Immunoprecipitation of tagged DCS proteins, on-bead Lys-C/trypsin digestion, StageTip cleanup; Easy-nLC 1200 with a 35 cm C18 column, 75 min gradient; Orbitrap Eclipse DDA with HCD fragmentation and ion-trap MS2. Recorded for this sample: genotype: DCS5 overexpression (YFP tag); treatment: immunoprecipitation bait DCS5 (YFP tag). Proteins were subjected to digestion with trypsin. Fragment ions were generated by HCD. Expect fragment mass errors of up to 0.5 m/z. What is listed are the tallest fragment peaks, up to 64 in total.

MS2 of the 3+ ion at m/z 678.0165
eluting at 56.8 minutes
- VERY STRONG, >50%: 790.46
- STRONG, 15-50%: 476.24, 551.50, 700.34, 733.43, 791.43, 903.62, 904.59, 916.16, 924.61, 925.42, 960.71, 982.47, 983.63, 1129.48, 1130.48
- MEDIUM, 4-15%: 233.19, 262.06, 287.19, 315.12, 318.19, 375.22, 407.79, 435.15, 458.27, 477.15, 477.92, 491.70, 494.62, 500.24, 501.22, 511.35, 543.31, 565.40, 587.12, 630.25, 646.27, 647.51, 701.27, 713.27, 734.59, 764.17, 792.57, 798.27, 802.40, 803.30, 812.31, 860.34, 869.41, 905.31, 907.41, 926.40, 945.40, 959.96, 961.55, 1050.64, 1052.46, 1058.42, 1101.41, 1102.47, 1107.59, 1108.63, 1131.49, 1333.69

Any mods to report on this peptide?
No, none to report.

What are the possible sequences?
IAEDRDPQGFLGSGITIDK [0.99]

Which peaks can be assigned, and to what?
| m/z | ion |
|---|---|
| 262.06 | y2 |
| 375.22 | y3 |
| 458.27 | y4-H2O |
| 476.24 | y4 |
| 477.15 | y4 13C |
| 491.70 | b9++ |
| 565.40 | b10++ |
| 646.27 | y6 |
| 700.34 | b6 |
| 701.27 | b6 13C |
| 733.43 | y7 |
| 734.59 | y7 13C |
| 790.46 | y8 |
| 791.43 | y8 13C |
| 802.40 | y15++ |
| 860.34 | y16++ |
| 903.62 | y9 |
| 904.59 | y9 13C |
| 907.41 | b8-H2O |
| 924.61 | y17++ |
| 959.96 | y18++ |
| 982.47 | b9 |
| 1050.64 | y10 |
| 1107.59 | y11 |
| 1108.63 | y11 13C |
| 1129.48 | b10 |
| 1130.48 | b10 13C |

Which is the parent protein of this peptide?
Chaperone protein ClpD, chloroplastic (CLPD, P42762), residues 116 to 134; it is shared, with other genes numbering 2.